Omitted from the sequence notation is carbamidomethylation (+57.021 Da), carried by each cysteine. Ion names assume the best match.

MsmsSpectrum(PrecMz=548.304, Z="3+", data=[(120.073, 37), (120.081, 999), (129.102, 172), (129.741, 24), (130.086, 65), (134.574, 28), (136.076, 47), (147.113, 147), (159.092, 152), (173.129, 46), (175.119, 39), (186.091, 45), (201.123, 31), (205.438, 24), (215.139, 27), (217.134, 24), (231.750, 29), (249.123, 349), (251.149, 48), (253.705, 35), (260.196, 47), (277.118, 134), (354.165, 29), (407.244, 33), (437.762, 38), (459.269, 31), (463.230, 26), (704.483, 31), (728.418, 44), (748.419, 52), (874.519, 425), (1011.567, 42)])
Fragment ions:
mz,ion
147.11,y1
260.20,y2
874.52,y7
437.76,y7^2
1011.57,y8
748.42,y12^2
277.12,b2
129.10,y1-18
130.09,y1-17
249.12,a2
251.15,internal LH
120.08,imm(F)
159.09,imm(W)
Rank 1: FEELLHPFLAWLK [99%]
Elemental formula: C83H119N17O18
Monoisotopic mass: 1641.8919 Da
Backbone bonds with an ion: 6 of 12
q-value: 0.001
Precursor neutral mass: 1641.890 Da
Stretches of unproven order: E3-L5, P7-W11

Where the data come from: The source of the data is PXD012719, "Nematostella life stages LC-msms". Source organism: Nematostella vectensis. The peptides come from proteins digested with trypsin. Data acquired on Q Exactive. Charge deconvolution was applied to those fragments whose charge was readable.